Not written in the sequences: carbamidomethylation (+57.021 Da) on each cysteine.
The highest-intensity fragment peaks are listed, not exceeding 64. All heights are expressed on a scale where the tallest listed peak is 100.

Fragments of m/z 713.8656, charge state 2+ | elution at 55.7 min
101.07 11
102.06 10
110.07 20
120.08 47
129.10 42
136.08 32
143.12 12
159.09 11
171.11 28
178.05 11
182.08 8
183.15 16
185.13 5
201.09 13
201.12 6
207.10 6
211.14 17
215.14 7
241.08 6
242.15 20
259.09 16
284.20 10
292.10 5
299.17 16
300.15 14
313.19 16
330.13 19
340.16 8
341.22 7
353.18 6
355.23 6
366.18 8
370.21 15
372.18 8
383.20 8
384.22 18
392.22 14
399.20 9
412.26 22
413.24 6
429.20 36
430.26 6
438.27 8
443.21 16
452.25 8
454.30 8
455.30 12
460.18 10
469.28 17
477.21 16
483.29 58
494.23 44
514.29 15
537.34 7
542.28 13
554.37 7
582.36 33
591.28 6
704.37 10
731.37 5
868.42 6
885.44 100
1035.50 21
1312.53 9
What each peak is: 182.08 y1+, 392.22 y3+, 731.37 y6+, 885.44 y8+, 171.11 b2+, 300.15 b3+, 429.20 b4+, 542.28 b5+, 1035.50 b10+, 868.42 y8-NH3+, 143.12 a2+, 514.29 a5+, 330.13 int(AEE), 340.16 int(PNQ), 366.18 int(PGPN), 372.18 int(EEI), 443.21 int(AEEI), 494.23 int(PGPNQ), 591.28 int(PGPNQP), 101.07 immonium Q, 102.06 immonium E, 136.08 immonium Y
What it could be:
1. VAEEIPGPNQPLY | 0.99
Modified residues: none
Calculated mass: 1425.7140 Da
Precursor mass error: +1.9 ppm
Intensity explained: 42%
Backbone bonds with an ion: 7 of 12
Precursor neutral mass: 1425.717 Da

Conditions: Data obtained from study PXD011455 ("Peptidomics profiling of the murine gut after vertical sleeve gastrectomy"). Sample from Mus musculus. The sample: extract: 80% acetonitrile supernatant, HLB solid phase extraction, reduced and alkylated peptides. These peptides were analyzed without prior protease digestion. The experiment used Q Exactive as its mass spectrometer.